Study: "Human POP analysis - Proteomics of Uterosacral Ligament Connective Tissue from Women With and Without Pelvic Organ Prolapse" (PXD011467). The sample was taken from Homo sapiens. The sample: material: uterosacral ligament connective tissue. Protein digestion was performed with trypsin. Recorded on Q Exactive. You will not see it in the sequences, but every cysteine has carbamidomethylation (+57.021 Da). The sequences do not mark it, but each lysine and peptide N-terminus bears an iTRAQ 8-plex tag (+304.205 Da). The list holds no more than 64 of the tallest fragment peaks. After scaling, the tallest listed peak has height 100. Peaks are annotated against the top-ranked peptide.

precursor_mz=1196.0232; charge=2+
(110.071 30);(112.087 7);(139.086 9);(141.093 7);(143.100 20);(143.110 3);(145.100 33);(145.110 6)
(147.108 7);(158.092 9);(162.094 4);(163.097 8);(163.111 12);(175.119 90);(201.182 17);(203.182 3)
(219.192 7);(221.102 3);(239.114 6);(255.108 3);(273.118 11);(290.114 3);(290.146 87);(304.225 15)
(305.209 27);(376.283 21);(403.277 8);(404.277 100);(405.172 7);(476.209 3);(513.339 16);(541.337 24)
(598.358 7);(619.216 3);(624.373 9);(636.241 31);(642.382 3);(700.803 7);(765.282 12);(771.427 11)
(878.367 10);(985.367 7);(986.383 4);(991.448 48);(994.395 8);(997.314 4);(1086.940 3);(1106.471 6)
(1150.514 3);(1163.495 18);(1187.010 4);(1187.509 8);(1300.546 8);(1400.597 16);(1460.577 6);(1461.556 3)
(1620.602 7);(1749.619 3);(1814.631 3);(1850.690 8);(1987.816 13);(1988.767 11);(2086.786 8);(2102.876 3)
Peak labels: 110.071 imm. H, 112.087 imm. R-NH3, 158.092 y1-NH3, 175.119 y1, 221.102 internal HT-H2O, 239.114 internal HT, 273.118 y2-NH3, 290.146 y2, 376.283 a1, 404.277 b1, 405.172 y3, 476.209 y4, 513.339 a2, 541.337 b2, 619.216 y5-NH3, 624.373 b3-H2O, 636.241 y5, 642.382 b3, 700.803 b9++, 765.282 y6, 771.427 b4, 878.367 y7, 985.367 y16-H2O++, 991.448 y8, 994.395 y16++, 1106.471 y9, 1163.495 y10, 1187.010 parent-H2O++, 1187.509 parent-NH3++, 1300.546 y11, 1400.597 b9, 1460.577 y12, 1620.602 y13, 1850.690 y15
Rank 1: VHTECCHGDLLECADDR
Confidence: near certain
Alternatives: n/a
Modifications: only the fixed ones
Molecular formula: C88[13C]7H151N30[15N]O35S3
Monoisotopic mass: 2390.0356 Da
Protein match: Albumin (ALB, P02768)
Protein positions: 265-281
Taxon: Homo sapiens
Measured neutral mass: 2390.032 Da